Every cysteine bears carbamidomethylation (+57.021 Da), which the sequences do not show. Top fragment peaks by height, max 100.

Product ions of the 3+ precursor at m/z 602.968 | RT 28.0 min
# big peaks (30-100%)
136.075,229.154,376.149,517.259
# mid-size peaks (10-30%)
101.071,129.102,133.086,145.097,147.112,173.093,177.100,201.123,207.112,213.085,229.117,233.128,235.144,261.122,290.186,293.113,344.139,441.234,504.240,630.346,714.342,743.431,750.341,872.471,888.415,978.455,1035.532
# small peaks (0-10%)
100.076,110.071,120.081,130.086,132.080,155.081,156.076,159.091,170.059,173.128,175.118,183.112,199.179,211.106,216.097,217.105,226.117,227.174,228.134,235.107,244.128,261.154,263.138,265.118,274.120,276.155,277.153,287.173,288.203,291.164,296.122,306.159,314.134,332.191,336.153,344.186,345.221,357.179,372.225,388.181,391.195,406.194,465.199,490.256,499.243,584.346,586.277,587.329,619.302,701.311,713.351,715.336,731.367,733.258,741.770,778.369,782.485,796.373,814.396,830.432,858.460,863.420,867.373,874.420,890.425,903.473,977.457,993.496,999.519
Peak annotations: 136.075 Imm-Y | 504.240 y5 | 129.102 y1-H2O | 145.097 a2 | 173.093 b2 | 714.342 y7-NH3 | 101.071 Imm-Q | 147.112 y1 | 731.367 y7 | 332.191 y3 | 314.134 int PDT | 830.432 y8 | 261.154 y2 | 296.122 int PDT-H2O | 796.373 b8-H2O | 357.179 y7-H2O++ | 814.396 b8 | 993.496 y9 | 977.457 b9 | 586.277 y6-NH3 | 130.086 y1-NH3 | 713.351 y7-H2O | 244.128 y2-NH3 | 391.195 int YVQ | 388.181 b4 | 701.311 b7 | 155.081 b2-H2O
Match: ATSQPDTIYVQVGDANK, confident, 99%
Calculated mass: 1805.8796 Da
Bonds covered: 10 of 16
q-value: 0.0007

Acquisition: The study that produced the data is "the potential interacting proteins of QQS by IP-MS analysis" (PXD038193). The sample material stems from Arabidopsis thaliana. Enzyme: trypsin. Precursors were fragmented using HCD; instrument: LTQ.